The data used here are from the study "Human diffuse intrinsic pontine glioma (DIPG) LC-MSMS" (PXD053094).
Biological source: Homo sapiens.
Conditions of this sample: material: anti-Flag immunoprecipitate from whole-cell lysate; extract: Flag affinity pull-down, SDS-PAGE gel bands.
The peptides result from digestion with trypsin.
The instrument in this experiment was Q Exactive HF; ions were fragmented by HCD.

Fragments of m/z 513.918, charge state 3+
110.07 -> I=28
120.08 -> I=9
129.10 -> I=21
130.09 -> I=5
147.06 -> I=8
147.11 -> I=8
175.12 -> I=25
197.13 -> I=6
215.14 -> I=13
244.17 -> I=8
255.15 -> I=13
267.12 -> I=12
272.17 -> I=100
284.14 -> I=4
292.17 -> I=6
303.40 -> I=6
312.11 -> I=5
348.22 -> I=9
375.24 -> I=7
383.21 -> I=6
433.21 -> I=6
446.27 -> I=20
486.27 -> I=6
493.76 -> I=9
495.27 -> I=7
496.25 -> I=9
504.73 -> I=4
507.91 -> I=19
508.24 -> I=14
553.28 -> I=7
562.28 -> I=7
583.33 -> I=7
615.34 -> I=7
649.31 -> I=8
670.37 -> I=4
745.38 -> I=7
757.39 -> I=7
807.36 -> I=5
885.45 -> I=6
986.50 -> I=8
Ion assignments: imm H (110.07) | y1 (175.12) | a2 (215.14) | y5(2+) (292.17) | int C[+71.0371]H (312.11) | y3 (375.24) | y11(3+) (433.21) | y4 (446.27) | y9(2+) (493.76) | parent-H2O(3+) (507.91) | parent-NH3(3+) (508.24) | y10-H2O(2+) (553.28) | y10(2+) (562.28) | y5 (583.33) | y11(2+) (649.31) | y6 (670.37) | y7 (757.39) | y8 (885.45) | y9 (986.50)
Top hit: ELC[+71.0371]HTQSSHASLR
Probability: 99%
Modifications: propionamide on C3; Formula: C62H102N22O22S; Share of listed intensity explained: 44%; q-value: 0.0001; Protein: Ribosome-binding protein 1 (RRBP1, Q9P2E9); Residues: 890-902; Organism: Homo sapiens; Residues the ladder does not order: E1-L2, S11-L12